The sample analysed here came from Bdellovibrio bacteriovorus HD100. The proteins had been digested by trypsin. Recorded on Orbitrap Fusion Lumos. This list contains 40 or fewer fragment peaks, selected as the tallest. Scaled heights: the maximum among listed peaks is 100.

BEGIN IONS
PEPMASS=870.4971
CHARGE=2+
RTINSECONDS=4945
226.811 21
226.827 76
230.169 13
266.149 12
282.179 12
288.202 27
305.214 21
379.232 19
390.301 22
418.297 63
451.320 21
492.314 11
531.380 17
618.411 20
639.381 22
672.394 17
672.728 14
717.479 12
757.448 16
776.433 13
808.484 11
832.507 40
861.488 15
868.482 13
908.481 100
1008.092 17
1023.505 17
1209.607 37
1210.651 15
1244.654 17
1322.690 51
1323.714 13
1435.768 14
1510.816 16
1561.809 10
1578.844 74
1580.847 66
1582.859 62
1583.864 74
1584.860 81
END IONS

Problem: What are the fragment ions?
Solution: 288.202 = y2, 908.481 = y7, 1023.505 = y8, 1209.607 = y10, 1322.690 = y11, 418.297 = b1, 531.380 = b2, 618.411 = b3, 717.479 = b4, 832.507 = b5, 1210.651 = b8, 1435.768 = b10-17, 390.301 = a1, 861.488 = precursor-18(2+), 305.214 = tag ion

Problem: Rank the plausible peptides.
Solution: [TMTpro]-LLSVDYSQIELR
Conf.: 0.99

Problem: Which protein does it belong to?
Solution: DNA polymerase I (polA, Q6MPP6), residues 641 to 652.

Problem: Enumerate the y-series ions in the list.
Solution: y2, y7, y8, y10 and y11.

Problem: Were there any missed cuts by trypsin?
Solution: None were missed.